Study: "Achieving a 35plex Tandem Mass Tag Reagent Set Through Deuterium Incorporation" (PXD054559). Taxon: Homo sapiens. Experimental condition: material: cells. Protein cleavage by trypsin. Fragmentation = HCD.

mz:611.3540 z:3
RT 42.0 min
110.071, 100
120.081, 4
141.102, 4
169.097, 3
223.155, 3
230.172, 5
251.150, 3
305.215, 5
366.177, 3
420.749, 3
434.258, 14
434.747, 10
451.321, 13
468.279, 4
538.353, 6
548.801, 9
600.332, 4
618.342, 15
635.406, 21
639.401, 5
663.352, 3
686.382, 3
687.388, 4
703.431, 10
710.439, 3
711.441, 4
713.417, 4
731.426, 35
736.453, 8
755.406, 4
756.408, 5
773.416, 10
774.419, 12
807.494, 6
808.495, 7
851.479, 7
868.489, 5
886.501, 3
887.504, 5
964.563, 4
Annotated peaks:
451.321 y1 +K[+304.2071]
538.353 y2 +S
635.406 y3 +P
736.453 y4 +T
851.479 y5 +D
964.563 y6 +L
434.258 b1 +[+304.2071]-E
618.342 b3 +PS
731.426 b4 +L
868.489 b5 +H
434.747 b5²⁺
548.801 b7²⁺ +LD
600.332 b3-H2O
713.417 b4-H2O
703.431 a4
223.155 int(LH-CO)
251.150 int(LH)
366.177 int(HLD)
663.352 int(PSLHLD)
110.071 H immonium
305.215 whole tag
Leading candidate: [+304.2071]-EPSLHLDTPSK[+304.2071] (99%)
Modifications: a TMTpro tag on the N-terminus and a TMTpro tag on K11
Formula: C69[13C]14H136N16[15N]4O25
Monoisotopic mass: 1831.0337 Da
Error: +3.6 ppm
Matched intensity: 75%
Bonds covered: 9 of 10
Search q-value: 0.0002
From protein: DNA topoisomerase 2-binding protein 1 (TOPBP1, Q92547)
Protein's organism: Homo sapiens
Observed mass: 1831.040 Da
Residues the ladder does not order: P2-S3